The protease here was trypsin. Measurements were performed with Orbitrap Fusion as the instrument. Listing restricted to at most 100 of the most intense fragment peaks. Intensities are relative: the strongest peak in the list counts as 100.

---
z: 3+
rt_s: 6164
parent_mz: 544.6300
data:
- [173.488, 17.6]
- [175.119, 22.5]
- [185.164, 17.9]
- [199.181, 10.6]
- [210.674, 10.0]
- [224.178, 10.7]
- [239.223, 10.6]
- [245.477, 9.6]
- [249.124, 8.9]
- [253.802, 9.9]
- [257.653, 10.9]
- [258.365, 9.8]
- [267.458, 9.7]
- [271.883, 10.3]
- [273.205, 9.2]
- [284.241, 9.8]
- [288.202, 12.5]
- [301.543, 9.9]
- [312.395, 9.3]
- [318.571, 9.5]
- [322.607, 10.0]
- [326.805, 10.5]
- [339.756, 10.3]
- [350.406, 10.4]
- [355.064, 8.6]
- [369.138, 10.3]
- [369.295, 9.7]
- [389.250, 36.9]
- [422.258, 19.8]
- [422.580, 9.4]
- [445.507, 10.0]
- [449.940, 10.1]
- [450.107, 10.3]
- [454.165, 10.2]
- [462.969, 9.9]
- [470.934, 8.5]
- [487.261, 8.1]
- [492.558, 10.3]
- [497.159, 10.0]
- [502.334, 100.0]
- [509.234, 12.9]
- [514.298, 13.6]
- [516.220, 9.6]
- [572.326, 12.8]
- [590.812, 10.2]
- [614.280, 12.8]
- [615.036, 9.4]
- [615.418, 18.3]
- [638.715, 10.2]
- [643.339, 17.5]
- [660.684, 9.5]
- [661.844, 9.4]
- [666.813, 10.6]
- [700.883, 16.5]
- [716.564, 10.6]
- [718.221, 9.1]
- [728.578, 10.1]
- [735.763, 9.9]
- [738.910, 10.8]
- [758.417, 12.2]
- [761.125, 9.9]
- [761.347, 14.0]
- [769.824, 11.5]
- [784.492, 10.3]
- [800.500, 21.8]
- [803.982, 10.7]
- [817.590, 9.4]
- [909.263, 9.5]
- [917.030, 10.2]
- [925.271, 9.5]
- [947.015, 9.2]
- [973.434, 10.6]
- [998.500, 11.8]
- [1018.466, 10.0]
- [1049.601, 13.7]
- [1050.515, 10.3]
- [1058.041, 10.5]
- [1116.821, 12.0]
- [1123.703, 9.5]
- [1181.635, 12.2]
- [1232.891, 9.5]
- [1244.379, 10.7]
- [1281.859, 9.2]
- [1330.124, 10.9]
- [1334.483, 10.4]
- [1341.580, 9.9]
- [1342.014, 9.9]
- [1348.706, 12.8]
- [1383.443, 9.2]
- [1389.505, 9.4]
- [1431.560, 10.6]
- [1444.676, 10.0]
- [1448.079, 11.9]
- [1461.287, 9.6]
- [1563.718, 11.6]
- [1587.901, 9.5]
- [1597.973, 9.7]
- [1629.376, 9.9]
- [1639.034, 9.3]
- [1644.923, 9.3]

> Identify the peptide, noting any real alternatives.
LDQQEFANALILTR [near certain]

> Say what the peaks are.
* 502.334 = y4
* 389.250 = y3
* 175.119 = y1
* 800.500 = y7
* 615.418 = y5
* 761.347 = b6
* 614.280 = b5

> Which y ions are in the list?
y1, y3, y4, y5 and y7.

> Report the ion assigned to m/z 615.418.
m/z 615.418: y5, the last 5 residues (LILTR), charge 1+.

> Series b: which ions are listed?
b5 and b6.